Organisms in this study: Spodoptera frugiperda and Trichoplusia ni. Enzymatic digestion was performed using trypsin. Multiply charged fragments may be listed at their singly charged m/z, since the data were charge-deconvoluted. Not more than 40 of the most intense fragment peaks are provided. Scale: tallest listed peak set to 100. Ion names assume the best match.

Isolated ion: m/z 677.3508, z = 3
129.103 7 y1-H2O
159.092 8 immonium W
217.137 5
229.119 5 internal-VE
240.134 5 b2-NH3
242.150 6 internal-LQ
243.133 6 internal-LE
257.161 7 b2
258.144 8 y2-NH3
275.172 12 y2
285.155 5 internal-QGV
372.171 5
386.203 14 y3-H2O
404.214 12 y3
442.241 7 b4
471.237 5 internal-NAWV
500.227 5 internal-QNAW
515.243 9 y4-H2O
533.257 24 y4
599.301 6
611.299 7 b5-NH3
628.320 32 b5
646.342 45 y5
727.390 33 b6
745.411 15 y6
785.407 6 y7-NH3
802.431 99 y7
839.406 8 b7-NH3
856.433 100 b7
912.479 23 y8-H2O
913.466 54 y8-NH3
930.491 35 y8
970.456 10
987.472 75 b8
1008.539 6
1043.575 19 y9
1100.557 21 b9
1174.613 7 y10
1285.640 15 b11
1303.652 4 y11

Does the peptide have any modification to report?
No.

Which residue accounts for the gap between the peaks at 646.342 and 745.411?
That is a gap of 99.069, so it matches valine (V) (residue mass 99.068).

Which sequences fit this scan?
KQNAWVEMLQGVLEEQK
Chance of being right: 99%

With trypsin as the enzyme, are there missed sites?
1, on the C-terminal side of K1.